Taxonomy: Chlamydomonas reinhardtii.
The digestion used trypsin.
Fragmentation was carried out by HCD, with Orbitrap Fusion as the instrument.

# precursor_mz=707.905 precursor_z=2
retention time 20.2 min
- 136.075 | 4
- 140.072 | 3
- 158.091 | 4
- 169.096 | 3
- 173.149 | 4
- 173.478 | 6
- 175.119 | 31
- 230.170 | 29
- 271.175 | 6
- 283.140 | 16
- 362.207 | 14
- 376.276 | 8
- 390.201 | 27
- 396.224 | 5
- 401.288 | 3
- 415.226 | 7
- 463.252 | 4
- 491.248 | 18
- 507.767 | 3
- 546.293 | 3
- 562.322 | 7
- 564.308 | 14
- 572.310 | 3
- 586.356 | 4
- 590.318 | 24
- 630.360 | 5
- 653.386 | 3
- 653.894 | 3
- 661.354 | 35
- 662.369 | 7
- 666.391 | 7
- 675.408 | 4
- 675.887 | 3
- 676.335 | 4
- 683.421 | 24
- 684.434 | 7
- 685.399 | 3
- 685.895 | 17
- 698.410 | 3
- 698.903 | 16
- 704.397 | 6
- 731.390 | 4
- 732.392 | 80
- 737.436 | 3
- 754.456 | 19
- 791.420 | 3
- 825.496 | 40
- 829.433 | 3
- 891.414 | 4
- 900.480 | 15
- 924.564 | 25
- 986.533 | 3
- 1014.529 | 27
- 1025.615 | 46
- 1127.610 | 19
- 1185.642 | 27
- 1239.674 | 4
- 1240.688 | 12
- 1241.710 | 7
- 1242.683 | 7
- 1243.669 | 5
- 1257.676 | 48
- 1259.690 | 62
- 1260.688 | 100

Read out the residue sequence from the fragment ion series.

With a charge of 2+, the precursor at m/z 707.905 amounts to 1413.795 Da as a neutral molecule.

Reading the y ions from the C-terminus, with water plus a proton (19.018) as the start:
y1 175.119: +156.101 = R
y3 401.288: +226.169 = maybe L/I + L/I
y ion 683.421: +282.133 = a stretch of undetermined residues
y ion 754.456: +71.035 = A
y ion 825.496: +71.040 = A
y ion 924.564: +99.068 = V
y ion 1025.615: +101.051 = T
Gap from the last y ion to MH+: 389.19 = C(+57.02) with the terminal +229.16

Here is the b series, read from the N-terminus and starting from a proton (1.007):
b1 390.201: +389.194 = C(+57.02) with the terminal +229.16
b2 491.248: +101.047 = T
b3 590.318: +99.070 = V
b4 661.354: +71.036 = A
b5 732.392: +71.038 = A
b7 900.480: +168.088 = tentatively A + P, order unknown
b8 1014.529: +114.049 = N
b9 1127.610: +113.081 = L/I
b10 1240.688: +113.078 = L/I
Step from the last b ion to MH+ less water: 156.10 = R

Sequence with mass gaps: [TMT6plex]-C[Carbamidomethyl]TVAA<168.088>NLLR. Leu and Ile weigh the same, so both are written L.

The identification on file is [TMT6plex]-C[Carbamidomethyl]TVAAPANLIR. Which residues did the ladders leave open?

The gap of 168.088 is PA, calculated 168.090.
The whole peptide comes to 1413.797 Da, against 1413.795 measured.

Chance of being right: 0.99
Peaks accounted for: 732.392 is b5, 1025.615 is y10, 825.496 is y8, 661.354 is b4, 175.119 is y1, 230.170 is cleaved tag, 1014.529 is b8, 390.201 is b1, 924.564 is y9, 590.318 is b3, 683.421 is y6, 754.456 is y7, 1127.610 is b9, 491.248 is b2, 698.903 is precursor-H2O^2+, 283.140 is PAN internal, 900.480 is b7, 362.207 is a1, 1240.688 is b10, 562.322 is a3, 666.391 is y6-NH3, 271.175 is y2-NH3, 704.397 is a5, 396.224 is PANL internal, 463.252 is a2, 158.091 is y1-NH3, 572.310 is b3-H2O, 986.533 is a8, 169.096 is AP internal, 401.288 is y3, 737.436 is y7-NH3